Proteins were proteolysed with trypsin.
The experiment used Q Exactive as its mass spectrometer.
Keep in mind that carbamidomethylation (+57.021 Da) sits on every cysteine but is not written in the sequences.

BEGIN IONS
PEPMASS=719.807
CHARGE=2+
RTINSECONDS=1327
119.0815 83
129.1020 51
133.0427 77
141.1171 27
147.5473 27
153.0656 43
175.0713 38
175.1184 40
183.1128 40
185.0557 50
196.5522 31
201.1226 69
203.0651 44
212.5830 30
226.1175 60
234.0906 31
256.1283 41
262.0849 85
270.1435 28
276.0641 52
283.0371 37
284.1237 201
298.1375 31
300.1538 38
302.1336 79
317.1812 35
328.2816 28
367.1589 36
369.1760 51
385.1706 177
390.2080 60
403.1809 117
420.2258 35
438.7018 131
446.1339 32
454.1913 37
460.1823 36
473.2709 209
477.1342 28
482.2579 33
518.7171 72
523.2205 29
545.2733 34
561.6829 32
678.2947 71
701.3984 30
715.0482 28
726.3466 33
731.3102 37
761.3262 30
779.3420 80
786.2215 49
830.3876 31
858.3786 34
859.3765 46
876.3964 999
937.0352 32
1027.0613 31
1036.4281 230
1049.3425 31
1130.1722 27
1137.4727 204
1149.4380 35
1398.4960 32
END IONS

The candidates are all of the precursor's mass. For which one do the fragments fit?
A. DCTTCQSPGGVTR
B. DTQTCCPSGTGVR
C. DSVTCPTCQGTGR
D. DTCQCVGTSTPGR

C

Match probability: 99%
Fragment ions: 876.3964 is y8, 1036.4281 is y9, 1137.4727 is y10, 284.1237 is b3-H2O, 385.1706 is b4-H2O, 438.7018 is y8++, 403.1809 is b4, 262.0849 is internal TC, 779.3420 is y7, 302.1336 is b3, 133.0427 is C(cam) immonium, 518.7171 is y9++, 678.2947 is y6, 201.1226 is internal VT, 390.2080 is y4, 185.0557 is b2-H2O, 859.3765 is y8-NH3, 203.0651 is b2, 183.1128 is internal VT-H2O, 175.1184 is y1, 175.0713 is a2, 460.1823 is internal TCPT, 858.3786 is y8-H2O, 234.0906 is internal TC-CO